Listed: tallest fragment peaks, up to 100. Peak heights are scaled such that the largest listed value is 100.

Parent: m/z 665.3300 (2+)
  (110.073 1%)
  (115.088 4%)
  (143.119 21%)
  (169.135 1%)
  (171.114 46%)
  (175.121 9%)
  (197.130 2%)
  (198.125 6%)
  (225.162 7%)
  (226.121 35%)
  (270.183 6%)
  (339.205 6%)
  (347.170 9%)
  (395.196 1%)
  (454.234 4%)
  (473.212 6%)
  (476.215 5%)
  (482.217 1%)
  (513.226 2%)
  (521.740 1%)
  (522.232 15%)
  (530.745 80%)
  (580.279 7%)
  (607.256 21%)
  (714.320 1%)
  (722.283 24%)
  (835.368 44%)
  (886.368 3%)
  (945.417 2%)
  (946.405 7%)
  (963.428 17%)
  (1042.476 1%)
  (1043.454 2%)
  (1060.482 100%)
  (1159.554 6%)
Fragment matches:
- 175.121: y1
- 347.170: y3
- 476.215: y4
- 607.256: y5
- 722.283: y6
- 835.368: y7
- 963.428: y8
- 482.217: y8²⁺
- 1060.482: y9
- 530.745: y9²⁺
- 1159.554: y10
- 580.279: y10²⁺
- 171.114: b2
- 270.183: b3
- 945.417: y8-H2O
- 946.405: y8-NH3
- 473.212: y8-H2O²⁺
- 1042.476: y9-H2O
- 1043.454: y9-NH3
- 521.740: y9-H2O²⁺
- 522.232: y9-NH3²⁺
- 143.119: a2
- 169.135: int. VP-CO
- 197.130: int. VP
- 198.125: int. PQ-CO
- 226.121: int. PQ
- 339.205: int. PQI
- 454.234: int. PQID
- 714.320: int. PQIDME
Rank 1: AVVPQIDMEGDR (confidence 0.99)
Formula: C55H92N16O20S; Intensity explained: 96%; Neutral mass: 1328.645 Da; Stretches of unproven order: A1-V2, G10-D11

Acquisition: The sample comes from Homo sapiens. MS/MS fragmentation: HCD.